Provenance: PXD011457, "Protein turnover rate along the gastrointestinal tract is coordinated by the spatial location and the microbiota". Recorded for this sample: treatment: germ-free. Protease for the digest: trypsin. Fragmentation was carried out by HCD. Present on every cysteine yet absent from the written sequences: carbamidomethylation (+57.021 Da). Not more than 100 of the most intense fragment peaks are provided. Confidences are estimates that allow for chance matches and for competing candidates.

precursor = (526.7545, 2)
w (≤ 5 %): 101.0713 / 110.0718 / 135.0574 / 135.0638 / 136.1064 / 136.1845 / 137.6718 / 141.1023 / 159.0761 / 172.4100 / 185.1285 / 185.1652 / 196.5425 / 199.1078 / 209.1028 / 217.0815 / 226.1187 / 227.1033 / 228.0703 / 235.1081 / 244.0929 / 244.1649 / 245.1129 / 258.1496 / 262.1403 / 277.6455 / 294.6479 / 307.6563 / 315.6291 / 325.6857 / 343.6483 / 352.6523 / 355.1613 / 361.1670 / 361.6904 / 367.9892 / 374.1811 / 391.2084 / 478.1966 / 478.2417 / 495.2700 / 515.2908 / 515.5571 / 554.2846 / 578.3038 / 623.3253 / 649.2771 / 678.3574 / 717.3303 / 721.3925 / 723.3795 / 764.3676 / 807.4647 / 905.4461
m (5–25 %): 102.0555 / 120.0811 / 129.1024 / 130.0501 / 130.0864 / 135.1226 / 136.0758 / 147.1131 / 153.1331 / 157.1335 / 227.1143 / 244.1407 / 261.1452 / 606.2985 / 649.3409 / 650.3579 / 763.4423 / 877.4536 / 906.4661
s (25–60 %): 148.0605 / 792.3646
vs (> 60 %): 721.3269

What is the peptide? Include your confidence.
SRFSQDALE
Confidence in the match: 99%

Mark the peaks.
ion	m/z
y1	148.0605
y2	261.1452
b2	244.1407
b3	391.2084
b4	478.2417
b5	606.2985
b6	721.3269
b6++	361.1670
b7	792.3646
b8	905.4461
y1-H2O	130.0501
b2-NH3	227.1143
b3-NH3	374.1811
b5-H2O++	294.6479
b6-NH3++	352.6523
a5	578.3038
a7	764.3676
a8	877.4536
int AL-CO	157.1335
int AL	185.1285
int FS	235.1081
int QD	244.0929
int FSQD	478.1966
immonium Q	101.0713
immonium E	102.0555
immonium F	120.0811

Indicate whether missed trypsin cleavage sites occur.
The enzyme failed to cut after R2, giving a count of 1.

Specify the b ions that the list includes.
b2, b3, b4, b5, b6, b7 and b8.

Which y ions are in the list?
y1 and y2.